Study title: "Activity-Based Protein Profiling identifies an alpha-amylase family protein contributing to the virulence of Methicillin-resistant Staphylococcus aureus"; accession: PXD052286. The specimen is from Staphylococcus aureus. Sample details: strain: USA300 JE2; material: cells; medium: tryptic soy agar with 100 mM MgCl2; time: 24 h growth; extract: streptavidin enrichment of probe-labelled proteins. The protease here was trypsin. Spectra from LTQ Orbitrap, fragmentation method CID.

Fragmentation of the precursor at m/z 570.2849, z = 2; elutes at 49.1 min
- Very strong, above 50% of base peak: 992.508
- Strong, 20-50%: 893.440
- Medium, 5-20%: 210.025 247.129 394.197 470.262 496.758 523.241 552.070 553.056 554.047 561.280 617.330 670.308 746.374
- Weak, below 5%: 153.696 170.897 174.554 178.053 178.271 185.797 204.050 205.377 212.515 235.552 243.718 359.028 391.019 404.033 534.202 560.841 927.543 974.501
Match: ILGGEFEFVE
Conf.: 0.99
Runners-up: none found
Mods: none
Theoretical neutral mass: 1138.5546 Da
Matched intensity: 68%
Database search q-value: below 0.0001
Protein match: GTPase Obg (obg, Q99TK9)
Ion assignments: 247.129: y2, 394.197: y3, 470.262: b5, 523.241: y4, 561.280: precursor-H2O^2+, 617.330: b6, 670.308: y5, 746.374: b7, 893.440: b8, 974.501: b9-H2O, 992.508: b9